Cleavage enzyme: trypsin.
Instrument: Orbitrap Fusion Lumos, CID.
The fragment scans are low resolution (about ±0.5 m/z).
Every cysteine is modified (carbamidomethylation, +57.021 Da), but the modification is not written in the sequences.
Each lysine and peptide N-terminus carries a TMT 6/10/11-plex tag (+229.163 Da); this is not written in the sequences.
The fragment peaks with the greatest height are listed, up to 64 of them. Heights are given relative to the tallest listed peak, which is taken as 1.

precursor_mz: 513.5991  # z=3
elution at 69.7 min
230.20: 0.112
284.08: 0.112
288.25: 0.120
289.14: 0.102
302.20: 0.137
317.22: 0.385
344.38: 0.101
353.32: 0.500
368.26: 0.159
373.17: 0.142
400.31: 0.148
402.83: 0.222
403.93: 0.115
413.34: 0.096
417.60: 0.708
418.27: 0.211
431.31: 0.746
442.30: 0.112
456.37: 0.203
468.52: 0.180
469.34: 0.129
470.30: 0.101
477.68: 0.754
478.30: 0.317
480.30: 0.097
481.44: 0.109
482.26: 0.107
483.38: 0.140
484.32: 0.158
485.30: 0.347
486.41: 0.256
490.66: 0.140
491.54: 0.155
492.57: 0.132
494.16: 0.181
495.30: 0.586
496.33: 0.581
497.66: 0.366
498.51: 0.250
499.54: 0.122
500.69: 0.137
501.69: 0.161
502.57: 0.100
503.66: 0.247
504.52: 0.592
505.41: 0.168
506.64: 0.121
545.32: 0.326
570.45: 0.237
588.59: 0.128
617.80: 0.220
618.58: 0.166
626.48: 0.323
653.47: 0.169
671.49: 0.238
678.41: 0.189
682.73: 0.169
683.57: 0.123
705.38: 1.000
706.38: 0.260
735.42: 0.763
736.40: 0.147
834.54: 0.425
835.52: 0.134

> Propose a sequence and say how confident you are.
- LDGYGVCQELR	0.99

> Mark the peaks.
| m/z | ion |
|---|---|
| 288.25 | y2 |
| 353.32 | y5^2 |
| 368.26 | b5^2 |
| 402.83 | y6^2 |
| 417.60 | b6^2 |
| 431.31 | y7^2 |
| 497.66 | b7^2 |
| 545.32 | y4 |
| 626.48 | b9^2 |
| 678.41 | b4 |
| 705.38 | y5 |
| 706.38 | y5 isotope |
| 735.42 | b5 |
| 736.40 | b5 isotope |
| 834.54 | b6 |
| 835.52 | b6 isotope |

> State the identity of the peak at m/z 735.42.
The peak at m/z 735.42 is the ion b5, which here means the first 5 residues (LDGYG), charge 1+.